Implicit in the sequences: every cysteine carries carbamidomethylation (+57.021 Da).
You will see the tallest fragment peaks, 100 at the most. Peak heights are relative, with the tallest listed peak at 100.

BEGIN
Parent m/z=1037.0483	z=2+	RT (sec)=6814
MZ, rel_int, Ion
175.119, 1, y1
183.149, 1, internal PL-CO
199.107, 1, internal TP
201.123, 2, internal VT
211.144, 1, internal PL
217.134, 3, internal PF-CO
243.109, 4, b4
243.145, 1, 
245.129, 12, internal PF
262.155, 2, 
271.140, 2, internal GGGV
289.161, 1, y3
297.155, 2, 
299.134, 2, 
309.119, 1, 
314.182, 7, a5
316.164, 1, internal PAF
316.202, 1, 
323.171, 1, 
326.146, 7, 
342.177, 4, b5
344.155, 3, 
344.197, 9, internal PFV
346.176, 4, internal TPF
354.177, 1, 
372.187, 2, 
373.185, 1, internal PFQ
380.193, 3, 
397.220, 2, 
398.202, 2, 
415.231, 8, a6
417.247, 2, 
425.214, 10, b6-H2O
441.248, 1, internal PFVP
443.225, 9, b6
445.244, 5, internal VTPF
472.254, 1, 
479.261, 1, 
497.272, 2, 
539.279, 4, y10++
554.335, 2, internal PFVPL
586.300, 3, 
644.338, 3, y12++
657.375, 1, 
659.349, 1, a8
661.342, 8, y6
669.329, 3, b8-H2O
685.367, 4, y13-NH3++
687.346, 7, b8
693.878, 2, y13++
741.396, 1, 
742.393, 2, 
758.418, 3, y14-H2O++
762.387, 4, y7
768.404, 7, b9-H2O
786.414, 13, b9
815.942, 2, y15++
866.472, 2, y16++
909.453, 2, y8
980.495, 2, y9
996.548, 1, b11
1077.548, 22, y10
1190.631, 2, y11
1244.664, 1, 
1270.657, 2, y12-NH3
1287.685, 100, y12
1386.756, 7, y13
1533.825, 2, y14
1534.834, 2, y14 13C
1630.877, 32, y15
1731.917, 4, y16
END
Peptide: AGGGVTPFVPLPAFTPFQGGR
Estimated confidence: 99%
Other contenders: -
Formula: C98H145N25O25; Monoisotopic mass: 2072.0843 Da; Mass error: -1.1 ppm; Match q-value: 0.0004; Neutral mass: 2072.082 Da

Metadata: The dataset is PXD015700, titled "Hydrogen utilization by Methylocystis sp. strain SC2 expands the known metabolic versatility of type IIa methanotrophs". The biological material was derived from Methylocystis hydrogenophila. Digest: trypsin. The peptides were measured on Q Exactive.